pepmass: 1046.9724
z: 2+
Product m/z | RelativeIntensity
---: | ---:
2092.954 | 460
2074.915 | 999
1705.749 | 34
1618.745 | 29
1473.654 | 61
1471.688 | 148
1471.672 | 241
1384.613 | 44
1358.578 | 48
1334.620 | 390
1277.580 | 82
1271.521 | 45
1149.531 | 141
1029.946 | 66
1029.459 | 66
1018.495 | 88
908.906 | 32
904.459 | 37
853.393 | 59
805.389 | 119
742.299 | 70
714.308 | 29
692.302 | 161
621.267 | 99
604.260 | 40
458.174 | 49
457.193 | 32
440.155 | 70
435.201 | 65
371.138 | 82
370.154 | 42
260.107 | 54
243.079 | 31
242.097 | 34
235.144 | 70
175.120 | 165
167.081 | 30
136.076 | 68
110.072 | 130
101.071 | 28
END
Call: QMQSFHGQMNVLAGEMER, 0.99
Formula: C86H137N27O28S3
Explained intensity: 53%
Bond coverage: 14 of 17
From protein: Transcription-repair-coupling factor (mfd, P37474)
Position in protein: 385-402
Protein's organism: Bacillus subtilis
Precursor neutral mass: 2091.930 Da
Residues the ladder does not order: Q1-M2, G14-E15, M16-E17
What each peak is: 1334.620: y12 | 1471.672: y13 | 175.120: y1 | 692.302: y6 | 1149.531: y10 | 110.072: Imm-H | 805.389: y7 | 621.267: y5 | 1018.495: y9 | 371.138: b3-NH3 | 1277.580: y11 | 742.299: b6-NH3 | 435.201: y3 | 853.393: y15++ | 260.107: b2 | 458.174: b4-NH3 | 1271.521: b11-NH3 | 1384.613: b12-NH3 | 370.154: b3-H2O | 604.260: b5-H2O | 904.459: y8 | 1705.749: y15 | 242.097: b2-H2O | 457.193: b4-H2O | 908.906: y16-NH3++ | 243.079: b2-NH3 | 1618.745: y14 | 101.071: a1

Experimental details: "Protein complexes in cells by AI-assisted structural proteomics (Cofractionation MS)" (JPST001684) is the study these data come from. Organism of origin: Bacillus subtilis subsp. subtilis str. 168. enzyme=trypsin. Instrument used: Q Exactive.